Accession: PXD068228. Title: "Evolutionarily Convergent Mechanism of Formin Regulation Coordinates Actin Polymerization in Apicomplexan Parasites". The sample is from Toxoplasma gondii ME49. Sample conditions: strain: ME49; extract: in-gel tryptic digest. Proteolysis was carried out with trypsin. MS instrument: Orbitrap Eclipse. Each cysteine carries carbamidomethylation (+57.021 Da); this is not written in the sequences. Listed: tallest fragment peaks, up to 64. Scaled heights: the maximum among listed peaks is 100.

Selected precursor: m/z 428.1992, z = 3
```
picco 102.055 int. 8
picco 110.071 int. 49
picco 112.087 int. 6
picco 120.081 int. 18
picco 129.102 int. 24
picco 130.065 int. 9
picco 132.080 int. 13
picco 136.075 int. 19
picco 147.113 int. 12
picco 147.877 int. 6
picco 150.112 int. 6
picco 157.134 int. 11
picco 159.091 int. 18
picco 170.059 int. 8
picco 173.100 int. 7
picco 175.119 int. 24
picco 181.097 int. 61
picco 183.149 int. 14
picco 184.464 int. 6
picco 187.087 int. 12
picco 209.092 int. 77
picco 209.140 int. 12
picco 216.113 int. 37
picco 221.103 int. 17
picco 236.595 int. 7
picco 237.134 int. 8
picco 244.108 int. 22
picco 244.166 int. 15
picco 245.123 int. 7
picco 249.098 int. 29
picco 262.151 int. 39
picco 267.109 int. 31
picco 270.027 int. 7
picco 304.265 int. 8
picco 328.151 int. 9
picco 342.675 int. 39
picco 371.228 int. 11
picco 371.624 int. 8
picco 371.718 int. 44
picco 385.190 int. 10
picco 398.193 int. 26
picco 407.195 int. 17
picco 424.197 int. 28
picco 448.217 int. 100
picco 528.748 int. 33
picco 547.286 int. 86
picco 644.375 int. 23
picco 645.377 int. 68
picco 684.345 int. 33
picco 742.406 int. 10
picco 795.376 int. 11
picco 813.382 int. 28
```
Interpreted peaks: y1 (175.119), y2 (262.151), y4 (448.217), y5 (547.286), y6 (684.345), y6(2+) (342.675), y7 (813.382), y7(2+) (407.195), y9(2+) (528.748), y2-17 (245.123), y7-18 (795.376), y7-18(2+) (398.193), b2-18 (209.092), a1 (102.055), int. HV-28 (209.140), int. GW-28 (216.113), int. HV (237.134), int. GW (244.108), int. EH-18 (249.098), int. EH (267.109), H immonium (110.071), R-17 immonium (112.087), W immonium (159.091)
Peptide call: EPGWEHVGESR
Reliability: 99%
Also possible: nothing close
Calculated mass: 1281.5738 Da | Matched intensity: 60% | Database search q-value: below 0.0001 | From protein: Uncharacterized protein (TGME49_270050, S8EY94) | Location: 56-66 | Organism: Toxoplasma gondii | Residues the ladder does not order: E1-P2, G3-W4, G8-E9